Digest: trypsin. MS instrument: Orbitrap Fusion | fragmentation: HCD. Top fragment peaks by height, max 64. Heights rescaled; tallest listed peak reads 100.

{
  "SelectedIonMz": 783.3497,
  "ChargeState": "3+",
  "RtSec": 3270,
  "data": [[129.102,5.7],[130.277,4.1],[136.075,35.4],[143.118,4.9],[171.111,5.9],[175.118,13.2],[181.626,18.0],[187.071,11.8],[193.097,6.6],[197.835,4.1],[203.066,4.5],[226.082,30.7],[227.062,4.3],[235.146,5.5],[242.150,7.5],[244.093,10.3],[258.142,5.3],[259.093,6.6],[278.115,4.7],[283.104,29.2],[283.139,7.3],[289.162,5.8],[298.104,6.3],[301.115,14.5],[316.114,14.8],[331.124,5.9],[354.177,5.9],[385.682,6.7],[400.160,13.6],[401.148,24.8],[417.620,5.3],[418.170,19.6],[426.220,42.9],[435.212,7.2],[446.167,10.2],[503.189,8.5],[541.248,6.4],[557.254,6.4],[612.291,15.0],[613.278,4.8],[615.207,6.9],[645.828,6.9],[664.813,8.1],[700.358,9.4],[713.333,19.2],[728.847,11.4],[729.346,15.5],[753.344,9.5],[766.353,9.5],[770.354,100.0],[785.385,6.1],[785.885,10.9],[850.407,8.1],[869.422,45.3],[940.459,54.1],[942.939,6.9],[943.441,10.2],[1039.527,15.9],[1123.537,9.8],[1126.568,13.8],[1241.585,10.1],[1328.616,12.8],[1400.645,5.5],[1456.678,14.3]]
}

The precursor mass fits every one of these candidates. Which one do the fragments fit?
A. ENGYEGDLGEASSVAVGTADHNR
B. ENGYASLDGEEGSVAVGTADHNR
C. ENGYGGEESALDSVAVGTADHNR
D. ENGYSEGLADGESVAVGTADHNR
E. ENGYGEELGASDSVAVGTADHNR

E (ENGYGEELGASDSVAVGTADHNR).

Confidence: 99%
Fragment annotation:
ion	m/z
y7	770.35
y9	940.46
y8	869.42
y3	426.22
Imm-Y	136.08
b2-H2O	226.08
b3-H2O	283.10
y6	713.33
y10	1039.53
y15^2 13C	729.35
y5	612.29
GEE internal	316.11
b3	301.12
y15	1456.68
y11	1126.57
y1	175.12
y13	1328.62
GE internal	187.07
y15^2	728.85
y16^2 13C	785.89
b2	244.09
b4-H2O	446.17
y19^2 13C	943.44
y12	1241.59
b5-H2O	503.19
y13^2	664.81
LGA internal	242.15
y8^2	435.21
y19^2	942.94
y7^2	385.68
EE internal	259.09
y4	541.25
GEE-H2O internal	298.10
y16^2	785.39
GASD internal	331.12
LG internal	171.11
y2	289.16
LG-CO internal	143.12
GYG internal	278.12
SD internal	203.07